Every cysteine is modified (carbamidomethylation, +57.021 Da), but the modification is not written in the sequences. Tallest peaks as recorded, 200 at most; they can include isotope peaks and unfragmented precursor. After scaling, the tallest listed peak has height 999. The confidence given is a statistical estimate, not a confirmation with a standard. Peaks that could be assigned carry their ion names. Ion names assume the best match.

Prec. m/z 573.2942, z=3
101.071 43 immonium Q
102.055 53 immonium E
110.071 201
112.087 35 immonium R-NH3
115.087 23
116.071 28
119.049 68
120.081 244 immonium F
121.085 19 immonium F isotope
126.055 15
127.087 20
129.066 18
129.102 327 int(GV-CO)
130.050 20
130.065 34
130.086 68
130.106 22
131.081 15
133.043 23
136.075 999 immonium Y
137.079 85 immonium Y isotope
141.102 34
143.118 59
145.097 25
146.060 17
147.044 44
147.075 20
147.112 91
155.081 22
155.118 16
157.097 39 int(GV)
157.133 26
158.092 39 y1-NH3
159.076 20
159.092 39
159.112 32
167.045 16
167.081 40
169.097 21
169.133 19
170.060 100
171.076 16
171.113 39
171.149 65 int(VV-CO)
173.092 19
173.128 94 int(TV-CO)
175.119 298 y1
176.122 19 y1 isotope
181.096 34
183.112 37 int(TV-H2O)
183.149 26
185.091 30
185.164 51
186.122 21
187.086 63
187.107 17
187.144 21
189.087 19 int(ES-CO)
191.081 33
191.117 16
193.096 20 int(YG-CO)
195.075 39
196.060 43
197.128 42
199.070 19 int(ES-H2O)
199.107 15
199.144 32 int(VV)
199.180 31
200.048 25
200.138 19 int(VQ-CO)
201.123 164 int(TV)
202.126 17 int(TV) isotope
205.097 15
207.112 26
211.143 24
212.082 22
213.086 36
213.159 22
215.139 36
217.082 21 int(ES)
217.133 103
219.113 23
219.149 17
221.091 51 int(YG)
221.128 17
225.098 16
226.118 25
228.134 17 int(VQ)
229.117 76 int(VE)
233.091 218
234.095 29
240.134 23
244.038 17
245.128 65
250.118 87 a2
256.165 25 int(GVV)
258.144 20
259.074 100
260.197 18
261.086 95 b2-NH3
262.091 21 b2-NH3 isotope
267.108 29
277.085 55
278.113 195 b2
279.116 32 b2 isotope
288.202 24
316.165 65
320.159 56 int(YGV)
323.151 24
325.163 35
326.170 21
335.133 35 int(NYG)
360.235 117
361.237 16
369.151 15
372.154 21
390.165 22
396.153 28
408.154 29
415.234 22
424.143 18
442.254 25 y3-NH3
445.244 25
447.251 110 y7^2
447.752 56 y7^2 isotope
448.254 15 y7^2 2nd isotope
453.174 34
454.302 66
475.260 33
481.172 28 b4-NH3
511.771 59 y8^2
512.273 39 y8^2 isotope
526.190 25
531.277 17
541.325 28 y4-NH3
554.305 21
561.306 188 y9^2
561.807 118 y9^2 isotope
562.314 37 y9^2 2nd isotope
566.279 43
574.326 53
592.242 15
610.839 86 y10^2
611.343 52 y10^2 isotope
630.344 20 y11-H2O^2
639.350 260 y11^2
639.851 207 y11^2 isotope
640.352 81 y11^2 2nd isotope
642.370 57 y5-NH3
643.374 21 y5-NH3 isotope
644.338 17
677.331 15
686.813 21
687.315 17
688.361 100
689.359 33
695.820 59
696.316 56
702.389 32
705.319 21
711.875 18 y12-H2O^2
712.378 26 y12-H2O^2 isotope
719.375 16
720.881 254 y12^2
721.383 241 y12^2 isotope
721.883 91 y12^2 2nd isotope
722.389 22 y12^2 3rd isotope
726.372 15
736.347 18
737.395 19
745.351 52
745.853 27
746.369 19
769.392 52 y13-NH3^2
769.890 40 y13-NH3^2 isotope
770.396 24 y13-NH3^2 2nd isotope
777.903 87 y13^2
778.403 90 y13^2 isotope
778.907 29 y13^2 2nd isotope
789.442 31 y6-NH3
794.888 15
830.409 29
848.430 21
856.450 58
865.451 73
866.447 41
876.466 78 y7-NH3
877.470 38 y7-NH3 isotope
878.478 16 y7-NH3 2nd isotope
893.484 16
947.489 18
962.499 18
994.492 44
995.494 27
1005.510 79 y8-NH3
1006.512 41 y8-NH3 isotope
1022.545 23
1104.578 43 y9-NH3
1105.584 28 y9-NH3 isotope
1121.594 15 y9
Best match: YNYGVVESFTVQRR, confident, 99%
Theoretical neutral mass: 1716.8584 Da
Mass error: +1.4 ppm
Cleavages seen: 8 of 13
Observed mass: 1716.861 Da
Stretches of unproven order: S8-R13

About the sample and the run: Organism of origin: Homo sapiens. The sample: material: peripheral blood mononuclear cells; treatment: untreated control; extract: cytoplasmic proteins; method: LC-MS/MS, Q Exactive. The proteins had been digested by trypsin. Which fragmentation method? HCD.